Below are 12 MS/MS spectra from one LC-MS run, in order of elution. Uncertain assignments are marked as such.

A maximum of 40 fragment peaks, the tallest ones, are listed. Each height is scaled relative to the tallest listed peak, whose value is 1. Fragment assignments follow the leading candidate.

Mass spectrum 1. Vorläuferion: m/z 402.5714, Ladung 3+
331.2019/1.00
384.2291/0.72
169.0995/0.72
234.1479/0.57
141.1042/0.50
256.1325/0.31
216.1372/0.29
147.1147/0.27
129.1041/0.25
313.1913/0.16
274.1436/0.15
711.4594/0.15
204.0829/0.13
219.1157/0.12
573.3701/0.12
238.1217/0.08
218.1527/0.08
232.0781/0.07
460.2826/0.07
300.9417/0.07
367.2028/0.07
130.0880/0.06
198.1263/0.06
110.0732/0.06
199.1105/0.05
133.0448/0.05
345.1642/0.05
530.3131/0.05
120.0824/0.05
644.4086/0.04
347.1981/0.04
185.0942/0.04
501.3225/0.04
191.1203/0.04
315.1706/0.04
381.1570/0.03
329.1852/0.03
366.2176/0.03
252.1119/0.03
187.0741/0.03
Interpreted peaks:
501.3225	y4+
711.4594	y6+ +PI
329.1852	a3+
110.0732	H immonium
ID: IENHPIVINR selected as M+1, outside chance

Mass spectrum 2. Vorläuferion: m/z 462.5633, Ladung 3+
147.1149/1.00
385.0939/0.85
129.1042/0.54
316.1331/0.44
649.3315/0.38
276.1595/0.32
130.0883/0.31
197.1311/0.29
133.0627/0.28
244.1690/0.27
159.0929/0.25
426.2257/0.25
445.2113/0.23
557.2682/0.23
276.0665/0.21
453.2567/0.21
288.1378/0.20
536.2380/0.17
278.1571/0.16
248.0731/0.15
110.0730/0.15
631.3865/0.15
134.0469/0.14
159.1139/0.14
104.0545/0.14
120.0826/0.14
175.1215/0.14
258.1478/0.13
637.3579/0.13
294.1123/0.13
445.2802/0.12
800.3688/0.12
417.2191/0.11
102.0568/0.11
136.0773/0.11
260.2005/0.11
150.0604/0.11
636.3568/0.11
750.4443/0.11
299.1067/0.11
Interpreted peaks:
175.1215	y1+ +R
426.2257	y3+ +HN
557.2682	y4+ +M
800.3688	y6+ +GW
104.0545	M immonium
110.0730	H immonium
159.0929	W immonium
ID: QLNQTGWMHNR selected as M+1, uncertain

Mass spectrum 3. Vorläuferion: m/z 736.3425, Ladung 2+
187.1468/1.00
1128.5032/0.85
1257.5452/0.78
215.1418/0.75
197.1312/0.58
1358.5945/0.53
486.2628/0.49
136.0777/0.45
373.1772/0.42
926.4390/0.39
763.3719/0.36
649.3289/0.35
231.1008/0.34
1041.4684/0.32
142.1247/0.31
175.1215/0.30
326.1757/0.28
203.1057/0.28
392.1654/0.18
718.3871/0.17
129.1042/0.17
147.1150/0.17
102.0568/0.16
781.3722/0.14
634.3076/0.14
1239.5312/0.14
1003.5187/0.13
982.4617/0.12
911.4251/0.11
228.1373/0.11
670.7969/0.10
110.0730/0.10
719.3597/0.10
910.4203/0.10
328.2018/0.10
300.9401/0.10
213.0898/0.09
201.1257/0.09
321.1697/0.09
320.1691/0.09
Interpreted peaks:
147.1150	y1+ +K
373.1772	y3+ +N(-nh3)E
486.2628	y4+ +I
649.3289	y5+ +Y
763.3719	y6+ +N
926.4390	y7+ +Y
1041.4684	y8+ +D
1128.5032	y9+ +S
1257.5452	y10+ +E
1358.5945	y11+ +T
215.1418	b2+ +IT
129.1042	y1-H2O+
1239.5312	y10-H2O+
670.7969	y11-H2O++
197.1312	b2-H2O+
326.1757	b3-H2O+
187.1468	a2+
203.1057	int(TE-CO)
213.0898	int(TE-H2O)
231.1008	int(TE)
102.0568	E immonium
136.0777	Y immonium
ID: ITESDYNYIN(-nh3)EK, favoured

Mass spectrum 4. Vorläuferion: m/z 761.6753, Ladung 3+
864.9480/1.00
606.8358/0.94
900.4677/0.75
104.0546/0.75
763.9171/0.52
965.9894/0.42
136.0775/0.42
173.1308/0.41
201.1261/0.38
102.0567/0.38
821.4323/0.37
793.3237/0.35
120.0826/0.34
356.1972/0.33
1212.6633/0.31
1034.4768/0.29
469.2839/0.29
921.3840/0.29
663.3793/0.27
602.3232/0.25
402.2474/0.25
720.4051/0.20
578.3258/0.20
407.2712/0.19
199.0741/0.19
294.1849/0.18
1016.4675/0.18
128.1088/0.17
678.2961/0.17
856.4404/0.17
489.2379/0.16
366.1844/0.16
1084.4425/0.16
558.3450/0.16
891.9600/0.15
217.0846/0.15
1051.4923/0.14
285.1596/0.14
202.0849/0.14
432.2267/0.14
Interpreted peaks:
432.2267	y3+ +QER
678.2961	y5+ +MD
793.3237	y6+ +D
921.3840	y7+ +Q
1084.4425	y8+ +Y
366.1844	b3+ +VHE
1051.4923	b9+
356.1972	int(LQN)
102.0567	E immonium
104.0546	M immonium
120.0826	F immonium
136.0775	Y immonium
ID: VHELQNQSDFYQDMDQER selected as M+1, probable

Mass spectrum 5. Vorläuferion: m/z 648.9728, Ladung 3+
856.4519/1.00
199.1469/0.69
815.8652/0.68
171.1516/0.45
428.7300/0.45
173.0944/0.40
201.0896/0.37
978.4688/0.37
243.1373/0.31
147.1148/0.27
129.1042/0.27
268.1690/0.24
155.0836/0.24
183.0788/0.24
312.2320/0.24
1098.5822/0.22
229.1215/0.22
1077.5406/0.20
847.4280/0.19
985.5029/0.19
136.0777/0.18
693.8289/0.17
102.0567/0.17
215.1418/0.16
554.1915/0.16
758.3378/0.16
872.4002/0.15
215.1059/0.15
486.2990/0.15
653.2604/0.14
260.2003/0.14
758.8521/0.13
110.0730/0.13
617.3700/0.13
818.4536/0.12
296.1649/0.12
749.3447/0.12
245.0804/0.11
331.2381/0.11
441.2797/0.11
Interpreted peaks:
147.1148	y1+ +K
260.2003	y2+ +L
331.2381	y3+ +A
617.3700	y6+ +ASQ
847.4280	y8+ +DD
978.4688	y9+ +M
1077.5406	y10+ +V
693.8289	y13++ +DGH
815.8652	y15++ +DE
872.4002	y16++ +I
201.0896	b2+ +EA
129.1042	y1-H2O+
749.3447	y14-H2O++
183.0788	b2-H2O+
296.1649	b3-H2O+
102.0567	a1+
173.0944	a2+
229.1215	int(ID)
245.0804	int(DE)
110.0730	H immonium
ID: EAIDEDGHVMDDASQALK selected as M+1, secure

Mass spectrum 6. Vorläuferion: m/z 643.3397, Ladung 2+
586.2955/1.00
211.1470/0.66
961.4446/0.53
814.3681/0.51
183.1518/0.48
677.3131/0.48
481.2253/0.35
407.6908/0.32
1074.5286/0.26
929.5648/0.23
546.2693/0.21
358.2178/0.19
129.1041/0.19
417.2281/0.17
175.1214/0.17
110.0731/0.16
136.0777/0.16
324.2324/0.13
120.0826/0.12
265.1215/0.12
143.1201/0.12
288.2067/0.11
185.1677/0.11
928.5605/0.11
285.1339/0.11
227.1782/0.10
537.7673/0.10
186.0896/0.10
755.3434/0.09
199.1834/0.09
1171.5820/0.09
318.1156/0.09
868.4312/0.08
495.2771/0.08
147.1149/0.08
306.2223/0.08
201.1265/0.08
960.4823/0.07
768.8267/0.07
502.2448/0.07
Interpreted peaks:
175.1214	y1+ +R
417.2281	y4+ +AGN
546.2693	y5+ +E
677.3131	y6+ +M
814.3681	y7+ +H
407.6908	y7++
961.4446	y8+ +F
481.2253	y8++
1074.5286	y9+ +I
537.7673	y9++
1171.5820	y10+ +P
586.2955	y10++
211.1470	b2+ +IP
324.2324	b3+ +I
306.2223	b3-H2O+
183.1518	a2+
358.2178	int(PIF)
495.2771	int(PIFH)
110.0731	H immonium
120.0826	F immonium
ID: IPIFHMEAGNR selected as M+1, secure

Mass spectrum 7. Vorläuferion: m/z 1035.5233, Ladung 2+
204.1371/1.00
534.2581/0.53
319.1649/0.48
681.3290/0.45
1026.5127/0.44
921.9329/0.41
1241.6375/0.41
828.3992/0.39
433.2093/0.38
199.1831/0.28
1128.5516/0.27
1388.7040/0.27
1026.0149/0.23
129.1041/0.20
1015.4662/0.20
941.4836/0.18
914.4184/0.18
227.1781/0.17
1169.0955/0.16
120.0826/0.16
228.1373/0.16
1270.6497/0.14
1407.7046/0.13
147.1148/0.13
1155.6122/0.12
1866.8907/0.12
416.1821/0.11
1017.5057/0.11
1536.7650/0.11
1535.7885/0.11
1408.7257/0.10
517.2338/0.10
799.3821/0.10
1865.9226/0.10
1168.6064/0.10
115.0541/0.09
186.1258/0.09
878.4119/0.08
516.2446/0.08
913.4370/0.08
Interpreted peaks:
147.1148	y1+ +K
204.1371	y2+ +G
319.1649	y3+ +N(deam)
433.2093	y4+ +N
534.2581	y5+ +T
681.3290	y6+ +F
828.3992	y7+ +F
941.4836	y8+ +L
1155.6122	y10+ +TL
1270.6497	y11+ +D
1407.7046	y12+ +H
878.4119	y15++ +C(cam)ST
921.9329	y16++ +S
227.1781	b2+ +LI
799.3821	b7+
914.4184	b8+ +D
1015.4662	b9+ +T
1128.5516	b10+ +L
1241.6375	b11+ +L
1388.7040	b12+ +F
1535.7885	b13+ +F
129.1041	y1-H2O+
186.1258	y2-H2O+
416.1821	y4-NH3+
516.2446	y5-H2O+
517.2338	y5-NH3+
199.1831	a2+
1026.0149	parent-H2O++
1026.5127	parent-NH3++
120.0826	F immonium
ID: LISC(cam)STHDTLLFFTNN(deam)GK selected as M+1, probable

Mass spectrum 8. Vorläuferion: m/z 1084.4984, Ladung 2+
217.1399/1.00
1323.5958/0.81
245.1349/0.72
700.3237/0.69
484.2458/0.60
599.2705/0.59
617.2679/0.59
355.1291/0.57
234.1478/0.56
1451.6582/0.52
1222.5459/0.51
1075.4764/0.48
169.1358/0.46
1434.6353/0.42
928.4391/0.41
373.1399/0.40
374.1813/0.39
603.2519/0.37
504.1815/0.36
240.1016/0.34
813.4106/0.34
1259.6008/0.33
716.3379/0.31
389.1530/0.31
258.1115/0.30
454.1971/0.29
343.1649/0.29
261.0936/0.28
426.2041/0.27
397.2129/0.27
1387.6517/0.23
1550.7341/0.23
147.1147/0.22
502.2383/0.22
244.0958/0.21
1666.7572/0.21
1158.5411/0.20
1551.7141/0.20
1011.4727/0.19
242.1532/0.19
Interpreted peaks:
147.1147	y1+ +K
234.1478	y2+ +S
397.2129	y3+ +Y
484.2458	y4+ +S
599.2705	y5+ +D
700.3237	y6+ +T
813.4106	y7+ +L
928.4391	y8+ +D
1075.4764	y9+ +M(ox)
1222.5459	y10+ +F
1323.5958	y11+ +T
1451.6582	y12+ +Q
1550.7341	y13+ +V
245.1349	b2+ +IM
374.1813	b3+ +E
502.2383	b4+ +Q
617.2679	b5+ +D
716.3379	b6+ +V
1011.4727	y9-CH4SO+
1158.5411	y10-CH4SO+
1259.6008	y11-CH4SO+
1387.6517	y12-CH4SO+
1434.6353	y12-NH3+
217.1399	a2+
240.1016	int(EQ-H2O)
244.0958	int(QD)
258.1115	int(EQ)
261.0936	int(ME)
343.1649	int(QDV)
355.1291	int(EQD-H2O)
373.1399	int(EQD)
389.1530	int(MEQ)
504.1815	int(MEQD)
ID: IMEQDVQTFM(ox)DLTDSYSK selected as M+1, secure

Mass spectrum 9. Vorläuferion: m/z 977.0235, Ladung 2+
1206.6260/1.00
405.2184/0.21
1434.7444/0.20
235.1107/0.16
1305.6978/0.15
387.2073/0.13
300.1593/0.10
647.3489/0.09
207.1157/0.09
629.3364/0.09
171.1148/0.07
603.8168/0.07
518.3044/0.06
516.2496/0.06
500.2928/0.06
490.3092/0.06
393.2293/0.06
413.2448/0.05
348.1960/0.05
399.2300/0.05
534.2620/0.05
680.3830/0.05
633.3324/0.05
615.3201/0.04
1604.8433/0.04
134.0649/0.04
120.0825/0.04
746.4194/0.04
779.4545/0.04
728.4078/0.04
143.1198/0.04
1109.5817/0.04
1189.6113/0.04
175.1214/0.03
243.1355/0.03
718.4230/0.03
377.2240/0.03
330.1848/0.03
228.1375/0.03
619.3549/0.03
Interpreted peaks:
175.1214	y1+ +R
393.2293	y3+ +AF
680.3830	y6+ +STV
779.4545	y7+ +V
1109.5817	y10+ +NSE
1206.6260	y11+ +P
603.8168	y11++
1305.6978	y12+ +V
1434.7444	y13+ +E
1604.8433	y15+ +GI
235.1107	b2+ +SF
348.1960	b3+ +I
405.2184	b4+ +G
518.3044	b5+ +I
647.3489	b6+ +E
746.4194	b7+ +V
1189.6113	y11-NH3+
330.1848	b3-H2O+
387.2073	b4-H2O+
500.2928	b5-H2O+
629.3364	b6-H2O+
728.4078	b7-H2O+
207.1157	a2+
377.2240	a4+
490.3092	a5+
619.3549	a6+
718.4230	a7+
143.1198	int(IG-CO)
171.1148	int(IG)
243.1355	int(IE)
300.1593	int(GIE)
399.2300	int(GIEV)
413.2448	int(IGIE)
120.0825	F immonium
ID: SFIGIEVPNSEVSTVAFR selected as M+1, secure

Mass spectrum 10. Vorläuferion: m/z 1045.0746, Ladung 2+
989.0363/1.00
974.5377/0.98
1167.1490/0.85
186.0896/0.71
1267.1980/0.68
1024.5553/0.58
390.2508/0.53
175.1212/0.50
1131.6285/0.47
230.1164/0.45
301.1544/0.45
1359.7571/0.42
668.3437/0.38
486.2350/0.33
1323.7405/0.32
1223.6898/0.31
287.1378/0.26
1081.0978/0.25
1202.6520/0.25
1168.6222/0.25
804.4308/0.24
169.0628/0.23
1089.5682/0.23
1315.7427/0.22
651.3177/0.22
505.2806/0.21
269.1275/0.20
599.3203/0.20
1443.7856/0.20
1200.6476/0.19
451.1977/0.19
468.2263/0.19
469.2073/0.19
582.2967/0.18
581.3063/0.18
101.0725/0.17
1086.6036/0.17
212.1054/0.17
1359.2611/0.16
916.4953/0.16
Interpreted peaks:
175.1212	y1+ +R
916.4953	y8+
1086.6036	y10+ +GI
1200.6476	y11+ +N
ID: AYQGLLELNGITQEALAQR selected as M+1, uncertain

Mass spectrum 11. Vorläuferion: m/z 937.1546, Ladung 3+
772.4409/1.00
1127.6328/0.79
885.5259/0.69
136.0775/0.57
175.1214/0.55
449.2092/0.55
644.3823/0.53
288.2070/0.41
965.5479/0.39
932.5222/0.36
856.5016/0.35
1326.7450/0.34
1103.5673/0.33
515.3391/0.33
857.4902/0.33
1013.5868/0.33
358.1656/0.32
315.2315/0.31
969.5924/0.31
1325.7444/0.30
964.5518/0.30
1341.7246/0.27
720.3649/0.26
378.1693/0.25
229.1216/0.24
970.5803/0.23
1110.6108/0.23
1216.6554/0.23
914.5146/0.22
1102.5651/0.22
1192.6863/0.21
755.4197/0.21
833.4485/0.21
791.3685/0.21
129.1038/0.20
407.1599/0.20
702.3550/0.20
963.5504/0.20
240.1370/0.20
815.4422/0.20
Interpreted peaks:
175.1214	y1+ +R
288.2070	y2+ +I
515.3391	y4+ +NI
644.3823	y5+ +E
772.4409	y6+ +Q
885.5259	y7+ +L
1013.5868	y8+ +Q
1127.6328	y9+ +N
1341.7246	y11+ +DV
720.3649	b6+
833.4485	b7+ +L
932.5222	b8+ +V
755.4197	y6-NH3+
1110.6108	y9-NH3+
240.1370	b2-H2O+
702.3550	b6-H2O+
815.4422	b7-H2O+
914.5146	b8-H2O+
229.1216	int(EV)
407.1599	int(YQD)
136.0775	Y immonium
ID: EKFSEVLVDEYQDVNQLQENIIR selected as M+1, secure

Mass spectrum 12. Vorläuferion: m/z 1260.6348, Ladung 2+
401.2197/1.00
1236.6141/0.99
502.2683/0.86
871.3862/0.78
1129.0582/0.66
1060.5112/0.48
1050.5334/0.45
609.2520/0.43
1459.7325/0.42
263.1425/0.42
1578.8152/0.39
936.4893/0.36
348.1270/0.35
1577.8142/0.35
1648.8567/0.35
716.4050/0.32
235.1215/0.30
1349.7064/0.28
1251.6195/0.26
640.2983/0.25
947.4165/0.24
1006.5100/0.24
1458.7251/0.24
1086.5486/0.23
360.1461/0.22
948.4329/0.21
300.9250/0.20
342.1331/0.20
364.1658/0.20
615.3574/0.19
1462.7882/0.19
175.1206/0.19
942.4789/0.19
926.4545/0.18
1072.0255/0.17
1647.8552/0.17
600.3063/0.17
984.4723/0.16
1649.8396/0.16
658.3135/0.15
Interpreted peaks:
175.1206	y1+ +R
401.2197	y3+ +PE
502.2683	y4+ +T
615.3574	y5+ +I
716.4050	y6+ +T
936.4893	y8+ +GY
1050.5334	y9+ +N
1236.6141	y10+ +W
1349.7064	y11+ +I
1462.7882	y12+ +L
1577.8142	y13+ +D
360.1461	b3+ +ETE
658.3135	b6+ +LNA
342.1331	b3-H2O+
640.2983	b6-H2O+
1251.6195	parent-H2O++
1578.8152	y13+ M+1
ID: ETELNAGN(deam)IDLIWNGYTITPER, uncertain; ETELNAGNIDLIWNGYTITPER selected as M+1, outside chance
The 1 Da shift has two readings: isotope or deamidation.

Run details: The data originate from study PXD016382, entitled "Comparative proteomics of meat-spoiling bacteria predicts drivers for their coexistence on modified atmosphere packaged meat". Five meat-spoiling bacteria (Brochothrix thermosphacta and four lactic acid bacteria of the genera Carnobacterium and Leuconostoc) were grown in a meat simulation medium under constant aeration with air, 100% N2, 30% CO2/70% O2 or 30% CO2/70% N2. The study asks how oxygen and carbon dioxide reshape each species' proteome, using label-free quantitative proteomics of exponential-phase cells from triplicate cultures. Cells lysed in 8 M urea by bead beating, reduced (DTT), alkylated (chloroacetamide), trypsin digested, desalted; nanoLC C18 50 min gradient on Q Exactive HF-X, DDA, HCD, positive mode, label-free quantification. Sample conditions: material: bacterial cells; medium: meat simulation medium; time: exponential growth phase. Digestion was done with trypsin. Tandem mass spectra were obtained on Q Exactive HF-X by means of HCD fragmentation.